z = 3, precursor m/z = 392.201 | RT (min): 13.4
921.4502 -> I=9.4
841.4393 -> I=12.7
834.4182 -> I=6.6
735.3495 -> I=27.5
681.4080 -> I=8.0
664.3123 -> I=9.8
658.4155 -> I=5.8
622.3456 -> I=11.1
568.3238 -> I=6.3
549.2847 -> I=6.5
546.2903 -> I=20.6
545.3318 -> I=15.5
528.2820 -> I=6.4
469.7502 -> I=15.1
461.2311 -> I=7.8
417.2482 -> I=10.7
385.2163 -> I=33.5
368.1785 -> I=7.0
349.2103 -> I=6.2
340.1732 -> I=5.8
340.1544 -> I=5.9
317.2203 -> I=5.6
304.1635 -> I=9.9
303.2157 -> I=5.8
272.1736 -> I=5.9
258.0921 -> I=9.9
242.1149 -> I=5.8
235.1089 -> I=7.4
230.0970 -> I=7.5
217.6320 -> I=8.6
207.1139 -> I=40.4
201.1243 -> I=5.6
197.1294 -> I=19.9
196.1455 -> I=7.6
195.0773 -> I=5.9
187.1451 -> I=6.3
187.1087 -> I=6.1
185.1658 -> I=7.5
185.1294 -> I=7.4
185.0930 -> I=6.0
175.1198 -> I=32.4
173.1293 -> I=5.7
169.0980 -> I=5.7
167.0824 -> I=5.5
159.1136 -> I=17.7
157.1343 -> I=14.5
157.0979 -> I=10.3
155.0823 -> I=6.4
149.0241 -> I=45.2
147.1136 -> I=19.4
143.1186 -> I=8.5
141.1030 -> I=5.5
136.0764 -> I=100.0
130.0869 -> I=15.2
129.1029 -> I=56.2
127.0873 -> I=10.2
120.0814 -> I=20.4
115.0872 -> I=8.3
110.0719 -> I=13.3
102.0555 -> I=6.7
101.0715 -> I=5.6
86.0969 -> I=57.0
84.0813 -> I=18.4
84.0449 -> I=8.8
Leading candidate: VGPSVADDMKR 99%
Modifications: none; Monoisotopic mass: 1173.5812 Da; Backbone bonds with an ion: 9 of 10; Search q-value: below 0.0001; Precursor neutral mass: 1173.581 Da; Residues whose order the peaks leave open: V1-G2
Explained peaks:
m/z 129.10: a(2)
m/z 175.12: y(1)
m/z 735.35: y(6)
m/z 84.08: imm K-NH3
m/z 157.10: b(2)
m/z 664.31: y(5)
m/z 921.45: y(8)
m/z 217.63: y(3) 2+
m/z 461.23: y(8) 2+
m/z 368.18: y(6) 2+
m/z 834.42: y(7)
m/z 549.28: y(4)
m/z 303.22: y(2)
m/z 242.11: GPS internal
m/z 340.17: y(9) 3+

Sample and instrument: Proteins extracted from anaerobic cultures, FASP trypsin digestion (30 kDa filters), desalted; 1 µg peptides on XSelect CSH C18 nanoLC, 90 min gradient, Orbitrap Fusion DDA, HCD MS2 at 30,000 resolution, 5 m/z isolation window. Sample details: organism: mouse cecal microbiota; treatment: 100% U-13C glucose labelling; medium: deoxygenated M9 medium with 0.3 g/L sodium thioglycolate; setting: anaerobic incubation. Digestion of the proteins employed trypsin. Note that the data were acquired on Orbitrap Fusion Lumos with HCD fragmentation.